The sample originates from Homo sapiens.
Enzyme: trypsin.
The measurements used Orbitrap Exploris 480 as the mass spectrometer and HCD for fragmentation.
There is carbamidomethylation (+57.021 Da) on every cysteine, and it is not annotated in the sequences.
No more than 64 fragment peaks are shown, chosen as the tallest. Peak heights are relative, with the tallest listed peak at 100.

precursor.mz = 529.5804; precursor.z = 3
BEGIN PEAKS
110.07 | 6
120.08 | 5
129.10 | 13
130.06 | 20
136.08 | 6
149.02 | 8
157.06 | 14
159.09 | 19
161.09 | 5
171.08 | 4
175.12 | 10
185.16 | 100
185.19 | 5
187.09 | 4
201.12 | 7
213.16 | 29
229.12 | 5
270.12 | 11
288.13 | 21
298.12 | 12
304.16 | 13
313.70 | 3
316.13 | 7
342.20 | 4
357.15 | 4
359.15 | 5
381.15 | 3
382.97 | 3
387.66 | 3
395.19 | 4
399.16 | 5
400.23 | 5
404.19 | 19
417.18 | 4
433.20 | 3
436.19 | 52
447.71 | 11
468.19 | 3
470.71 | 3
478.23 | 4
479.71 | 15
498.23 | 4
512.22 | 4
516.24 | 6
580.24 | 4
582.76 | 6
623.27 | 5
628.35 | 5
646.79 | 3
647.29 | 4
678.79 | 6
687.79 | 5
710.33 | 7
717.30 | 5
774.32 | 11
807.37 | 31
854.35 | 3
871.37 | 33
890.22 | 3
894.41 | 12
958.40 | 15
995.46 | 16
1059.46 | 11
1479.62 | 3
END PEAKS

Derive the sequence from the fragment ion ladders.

Precursor record: m/z 529.5804 | charge 3+ | neutral mass 1585.719 Da.

y ladder (C-terminus first), start = water + proton (19.018):
y1 175.12: +156.10 = R
y2 304.16: +129.04 = E
y3 433.20: +129.04 = E
y4 580.24: +147.04 = M(+15.99)
y5 717.30: +137.06 = H
y6 774.32: +57.02 = G
y7 871.37: +97.05 = P
y8 958.40: +87.03 = S
y9 1059.46: +101.06 = T
Last y -> MH+ (whole peptide): 527.27 = a gap of unknown composition

b ladder, read from the N-terminal end, beginning with a proton (1.007):
b2 213.16: +212.15 = a gap, perhaps L/I + V
b3 342.20: +129.04 = E

Given the precursor mass, the b ion at 342.20 and the y ion at 1059.46 break bonds that are 186.07 apart: W

Combined: <gap 212.15>EWTSPGHM(ox)EER. These steps give only the mass of each gap.

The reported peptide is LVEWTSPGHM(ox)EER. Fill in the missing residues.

LV weighs 212.152, for the gap of 212.15.
Peptide mass: 1585.719 Da (calculated).

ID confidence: near certain
Fragment matches:
- 185.16: a2
- 436.19: y7++
- 871.37: y7
- 807.37: y7-CH4SO
- 213.16: b2
- 288.13: int WT
- 159.09: imm W
- 404.19: y7-CH4SO++
- 995.46: y9-CH4SO
- 479.71: y8++
- 958.40: y8
- 304.16: y2
- 894.41: y8-CH4SO
- 298.12: int EW-H2O
- 270.12: int WT-H2O
- 1059.46: y9
- 774.32: y6
- 447.71: y8-CH4SO++
- 175.12: y1
- 316.13: int EW
- 710.33: y6-CH4SO
- 201.12: int VE-CO
- 110.07: imm H
- 516.24: y4-CH4SO
- 678.79: y11-H2O++
- 399.16: int EWT-H2O
- 717.30: y5
- 359.15: y5++
- 687.79: y11++
- 623.27: y10++
- 229.12: int VE
- 580.24: y4
- 417.18: int EWT
- 342.20: b3
- 433.20: y3
- 387.66: y6++
- 854.35: y7-NH3